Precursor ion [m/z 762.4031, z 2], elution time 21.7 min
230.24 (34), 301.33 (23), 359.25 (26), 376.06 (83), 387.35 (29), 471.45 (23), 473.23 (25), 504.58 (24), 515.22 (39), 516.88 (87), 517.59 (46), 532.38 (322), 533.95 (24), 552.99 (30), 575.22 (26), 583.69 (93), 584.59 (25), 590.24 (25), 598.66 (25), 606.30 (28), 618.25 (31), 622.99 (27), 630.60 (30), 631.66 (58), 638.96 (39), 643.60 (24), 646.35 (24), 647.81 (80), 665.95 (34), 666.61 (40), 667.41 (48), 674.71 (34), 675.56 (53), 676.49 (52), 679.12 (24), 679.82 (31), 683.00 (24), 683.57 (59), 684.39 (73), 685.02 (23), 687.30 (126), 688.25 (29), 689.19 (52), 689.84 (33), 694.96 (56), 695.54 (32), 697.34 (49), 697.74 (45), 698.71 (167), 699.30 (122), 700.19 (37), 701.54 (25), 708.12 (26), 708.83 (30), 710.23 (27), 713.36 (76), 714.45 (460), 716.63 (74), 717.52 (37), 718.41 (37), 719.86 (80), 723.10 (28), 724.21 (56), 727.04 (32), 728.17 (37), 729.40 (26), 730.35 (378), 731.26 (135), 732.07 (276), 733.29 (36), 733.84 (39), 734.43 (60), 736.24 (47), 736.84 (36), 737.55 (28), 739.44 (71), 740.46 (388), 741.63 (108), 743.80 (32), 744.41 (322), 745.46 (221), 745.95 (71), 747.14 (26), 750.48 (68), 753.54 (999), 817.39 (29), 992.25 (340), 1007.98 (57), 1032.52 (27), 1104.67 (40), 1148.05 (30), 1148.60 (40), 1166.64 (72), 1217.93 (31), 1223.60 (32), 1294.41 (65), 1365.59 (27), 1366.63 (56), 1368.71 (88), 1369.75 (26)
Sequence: (tmt)-AC(cam)NNTSDRK(tmt)
Reliability: very strong, 99%
Mods: a TMT 6/10/11-plex tag on the N-terminus, carbamidomethylation on C2 and a TMT 6/10/11-plex tag on K9 | Chemical formula: C55[13C]8H108N18[15N]2O21S | Calculated mass: 1522.7928 Da | Precursor error: -0.7 ppm | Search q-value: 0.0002 | Protein match: Inositol 1,4,5-trisphosphate-gated calcium channel ITPR1 (Itpr1, P11881) | Protein positions: 1460-1468 | Protein's organism: Mus musculus | Observed mass: 1522.792 Da
Annotation:
mz,ion
376.06,y1
532.38,y2
575.22,b3
689.19,b4
734.43,y4
753.54,precursor-H2O 2+
817.39,y5-H2O
992.25,b7
1148.60,b8
1223.60,y8

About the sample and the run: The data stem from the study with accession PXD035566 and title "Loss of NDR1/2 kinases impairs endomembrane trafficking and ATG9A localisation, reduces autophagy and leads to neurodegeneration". The sample under study is from Mus musculus. Conditions of this sample: strain: C57BL/6J background; material: hippocampus; time: postnatal day 20; extract: total proteome (phospho-enrichment flow-through), high-pH reversed-phase fraction; tmt mix: 5 control and 5 Ndr1/2 double knockout hippocampi; fraction: high-pH fraction 4. Cleavage enzyme: trypsin. The spectra come from Orbitrap Eclipse, and fragmentation was by CID. Low-resolution MS/MS; allow 0.5 m/z on fragment masses.